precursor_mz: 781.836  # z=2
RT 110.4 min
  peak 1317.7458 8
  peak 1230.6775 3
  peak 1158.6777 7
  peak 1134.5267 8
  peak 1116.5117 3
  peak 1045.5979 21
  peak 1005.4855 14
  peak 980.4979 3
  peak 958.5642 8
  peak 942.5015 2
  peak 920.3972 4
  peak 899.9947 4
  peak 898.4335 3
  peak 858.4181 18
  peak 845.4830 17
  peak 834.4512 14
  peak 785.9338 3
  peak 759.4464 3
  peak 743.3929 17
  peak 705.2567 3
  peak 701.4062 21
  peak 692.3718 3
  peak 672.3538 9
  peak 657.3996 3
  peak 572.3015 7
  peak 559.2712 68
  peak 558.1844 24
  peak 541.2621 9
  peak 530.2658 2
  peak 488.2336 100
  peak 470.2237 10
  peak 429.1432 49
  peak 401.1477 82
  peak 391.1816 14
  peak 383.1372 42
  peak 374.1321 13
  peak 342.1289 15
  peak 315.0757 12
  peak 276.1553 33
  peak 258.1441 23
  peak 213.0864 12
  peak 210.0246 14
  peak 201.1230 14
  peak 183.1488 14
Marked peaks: [(276.1553, "y2"), (391.1816, "y3"), (488.2336, "y4"), (559.2712, "y5"), (672.3538, "y6"), (743.3929, "y7"), (858.4181, "y8"), (1005.4855, "y9"), (1134.5267, "y10"), (429.1432, "b4"), (558.1844, "b5"), (705.2567, "b6"), (258.1441, "y2-H2O"), (470.2237, "y4-H2O"), (541.2621, "y5-H2O"), (1116.5117, "y10-H2O"), (401.1477, "a4"), (213.0864, "PD internal"), (342.1289, "PDE internal")]
Proposed peptides:
* C[Pyro-carbamidomethyl]DGIEFDAIAPDEK (70%)
* anything else (30%)

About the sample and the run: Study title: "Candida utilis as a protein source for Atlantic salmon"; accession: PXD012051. Organism: Salmo salar. Experimental condition: material: blood plasma. Cleavage enzyme: trypsin. Acquired on Q Exactive.